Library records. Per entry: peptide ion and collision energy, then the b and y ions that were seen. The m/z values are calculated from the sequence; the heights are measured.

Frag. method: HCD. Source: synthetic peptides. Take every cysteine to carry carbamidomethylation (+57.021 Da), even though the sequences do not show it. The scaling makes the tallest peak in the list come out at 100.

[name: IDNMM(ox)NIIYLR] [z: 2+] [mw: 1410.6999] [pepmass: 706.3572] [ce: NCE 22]
451.266 : 100 y3; 564.350 : 73 y4; 592.302 : 73 y9^2
938.513 : 52 y7; 791.477 : 43 y6; 288.203 : 31 y2
175.119 : 30 y1; 343.161 : 27 b3; 1069.553 : 25 y8
848.364 : 24 b7; 649.815 : 23 y10^2; 961.448 : 21 b8
677.434 : 18 y5; 1183.596 : 17 y9; 1298.623 : 17 y10
229.118 : 14 b2; 735.280 : 13 b6; 621.237 : 12 b5
1124.511 : 12 b9; 535.280 : 11 y8^2; 1237.596 : 11 b10
474.202 : 8 b4

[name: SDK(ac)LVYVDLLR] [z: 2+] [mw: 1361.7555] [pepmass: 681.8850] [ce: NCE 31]
778.446 : 100 y6; 877.514 : 93 y7; 373.172 : 86 b3
990.598 : 46 y8; 486.256 : 25 b4; 615.382 : 19 y5
516.314 : 13 y4; 401.287 : 12 y3; 585.324 : 8 b5
175.119 : 7 y1; 288.203 : 3 y2; 580.856 : 3 y9^2
1160.704 : 3 y9; 203.066 : 2 b2; 748.388 : 2 b6

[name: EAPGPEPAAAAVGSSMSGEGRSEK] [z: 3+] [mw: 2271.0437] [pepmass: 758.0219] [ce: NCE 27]
691.322 : 100 y14^2; 846.404 : 30 y18^2; 987.963 : 9 y21^2
959.452 : 8 y20^2; 1036.489 : 7 y22^2; 762.374 : 5 y7
849.406 : 3 y8; 201.087 : 2 b2; 353.180 : 2 y6^2
910.926 : 2 y19^2; 1211.532 : 2 y12; 726.841 : 1 y15^2
797.878 : 1 y17^2; 980.447 : 1 y9

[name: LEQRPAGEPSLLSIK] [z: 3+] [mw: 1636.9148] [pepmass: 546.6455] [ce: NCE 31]
698.401 : 100 y13^2; 762.923 : 75 y14^2; 757.482 : 62 y7
379.245 : 57 y7^2; 881.448 : 45 b8; 243.134 : 37 b2
660.429 : 27 y6; 147.113 : 21 y1; 347.229 : 19 y3
752.405 : 15 b7; 460.313 : 13 y4; 573.397 : 12 y5
441.227 : 11 b8^2; 260.197 : 10 y2; 634.372 : 10 y12^2
527.294 : 8 b4; 695.383 : 5 b6; 371.193 : 4 b3
533.270 : 4 b10^2; 1111.636 : 4 y11; 1178.616 : 4 b11
264.150 : 3 b4^2; 376.706 : 3 b7^2; 943.546 : 3 y9

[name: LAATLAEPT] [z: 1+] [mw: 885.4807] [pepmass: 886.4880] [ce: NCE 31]
217.118 : 100 y2; 357.213 : 80 b4; 470.297 : 48 b5
185.128 : 32 b2; 541.334 : 31 b6; 256.166 : 22 b3
670.377 : 17 b7; 120.066 : 14 y1

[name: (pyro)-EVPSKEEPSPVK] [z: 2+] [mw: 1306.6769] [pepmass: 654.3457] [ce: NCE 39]
527.319 : 100 y5; 343.234 : 99 y3; 147.113 : 75 y1
1000.531 : 59 y9; 549.295 : 56 y10^2; 785.404 : 55 y7
781.373 : 35 b7; 913.499 : 31 y8; 965.457 : 24 b9
430.266 : 21 y4; 652.330 : 21 b6; 656.361 : 21 y6
246.181 : 19 y2; 1097.584 : 16 y10; 457.253 : 15 y8^2
500.769 : 14 y9^2; 308.160 : 7 b3; 211.108 : 6 b2
523.287 : 2 b5; 878.425 : 2 b8

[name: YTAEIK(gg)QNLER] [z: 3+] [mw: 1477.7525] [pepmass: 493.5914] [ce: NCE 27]
659.347 : 100 y5; 607.828 : 98 y9^2; 531.289 : 74 y4
507.788 : 62 y7^2; 901.485 : 52 y6; 658.352 : 50 y10^2
265.118 : 49 b2; 451.246 : 38 y6^2; 304.162 : 34 y2
417.246 : 32 y3; 1014.569 : 25 y7; 175.119 : 22 y1
465.198 : 16 b4; 572.309 : 15 y8^2; 578.282 : 12 b5
1143.612 : 10 y8

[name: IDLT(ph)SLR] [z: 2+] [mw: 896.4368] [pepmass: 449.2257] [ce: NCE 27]
784.360 : 100 y6; 229.118 : 51 b2; 669.333 : 29 y5
375.235 : 25 y3; 335.170 : 12 y5^2; 556.249 : 10 y4
175.119 : 7 y1; 288.203 : 6 y2; 342.202 : 4 b3
392.684 : 1 y6^2

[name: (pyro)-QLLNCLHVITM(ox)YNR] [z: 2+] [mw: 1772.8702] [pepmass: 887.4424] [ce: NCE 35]
612.281 : 100 b5; 862.424 : 90 b7; 813.392 : 62 y6
452.250 : 56 b4; 961.492 : 49 b8; 1049.520 : 49 y8
912.461 : 44 y7; 338.207 : 34 b3; 700.308 : 33 y5
175.119 : 31 y1; 1074.576 : 18 b9; 525.263 : 17 y8^2
718.842 : 14 y11^2; 1162.604 : 14 y9; 289.162 : 10 y2
599.261 : 10 y4; 1322.634 : 9 y10; 661.833 : 7 b11^2
1175.624 : 7 b10; 1436.677 : 6 y11

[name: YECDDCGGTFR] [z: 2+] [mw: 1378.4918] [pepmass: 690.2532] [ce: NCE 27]
1087.393 : 100 y9; 544.200 : 51 y9^2; 293.113 : 50 b2
927.362 : 42 y8; 537.278 : 30 y5; 812.336 : 29 y7
697.309 : 28 y6; 453.144 : 12 b3; 1216.436 : 11 y10
480.257 : 9 y4; 175.119 : 8 y1; 322.187 : 8 y2
423.235 : 6 y3; 608.721 : 5 y10^2; 568.171 : 4 b4
683.198 : 4 b5

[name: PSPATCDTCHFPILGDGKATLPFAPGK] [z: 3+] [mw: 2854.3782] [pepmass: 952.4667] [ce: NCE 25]
301.187 : 100 y3; 616.345 : 34 y6; 791.454 : 34 y16^2
1278.107 : 31 b24^2; 185.092 : 26 b2; 901.514 : 20 y9
1120.527 : 17 b21^2; 1201.585 : 17 y22^2; 1274.493 : 17 b11
1336.154 : 17 y25^2; 372.224 : 14 y4; 543.819 : 14 y11^2
1086.631 : 14 y11; 147.113 : 11 y1; 742.818 : 11 b13^2
799.361 : 11 b14^2; 864.988 : 11 y17^2; 977.943 : 11 b18^2
1252.109 : 11 y23^2; 1258.679 : 11 y13; 204.134 : 9 y2
637.750 : 9 b11^2; 729.287 : 9 b7; 1064.056 : 9 y20^2
1242.588 : 9 b23^2; 1371.763 : 9 y14; 1379.670 : 9 y26^2
1581.900 : 9 y16; 454.230 : 6 b5; 564.216 : 6 b10^2
629.843 : 6 y13^2; 686.276 : 6 b12^2; 686.385 : 6 y14^2
1127.424 : 6 b10; 1287.628 : 6 y24^2; 1355.144 : 6 b26^2